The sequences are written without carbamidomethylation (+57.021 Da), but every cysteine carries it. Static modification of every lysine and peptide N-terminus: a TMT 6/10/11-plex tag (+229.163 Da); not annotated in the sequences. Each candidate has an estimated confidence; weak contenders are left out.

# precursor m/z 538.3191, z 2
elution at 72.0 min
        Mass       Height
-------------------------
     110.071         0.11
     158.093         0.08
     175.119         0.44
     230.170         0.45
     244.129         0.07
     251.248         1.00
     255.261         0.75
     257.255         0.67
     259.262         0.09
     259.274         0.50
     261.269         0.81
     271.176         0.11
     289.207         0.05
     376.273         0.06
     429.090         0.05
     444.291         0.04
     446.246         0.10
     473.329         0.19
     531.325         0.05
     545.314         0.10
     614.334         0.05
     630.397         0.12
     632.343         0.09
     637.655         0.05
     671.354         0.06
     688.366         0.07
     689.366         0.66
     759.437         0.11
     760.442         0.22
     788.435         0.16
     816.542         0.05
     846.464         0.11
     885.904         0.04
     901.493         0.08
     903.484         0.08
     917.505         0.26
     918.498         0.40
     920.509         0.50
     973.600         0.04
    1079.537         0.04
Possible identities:
* SEVSGVLR (0.99)
PTMs: only the fixed ones
Chemical formula: C43[13C]4H83N12[15N]O15
Theoretical neutral mass: 1074.6236 Da
Cleavages seen: 7 of 7
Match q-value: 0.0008
Source protein: Uncharacterized protein (MGAL_10B050456, A0A8B6FAB5)
Protein positions: 263-270
Measured neutral mass: 1074.624 Da
Order not fixed by the main ion series: none
Fragment annotation: y1-NH3 = 158.093, y1 = 175.119, whole tag = 230.170, VSG internal = 244.129, y2-NH3 = 271.176, a1 = 289.207, y4 = 444.291, b2 = 446.246, y5 = 531.325, b3 = 545.314, b4-H2O = 614.334, y6 = 630.397, b4 = 632.343, b5-H2O = 671.354, b5 = 689.366, y7 = 759.437, a6 = 760.442, b6 = 788.435

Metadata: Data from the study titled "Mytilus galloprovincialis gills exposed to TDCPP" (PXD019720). Species of origin: Mytilus galloprovincialis. Enzyme: trypsin. Note that the instrument was LTQ Orbitrap Elite.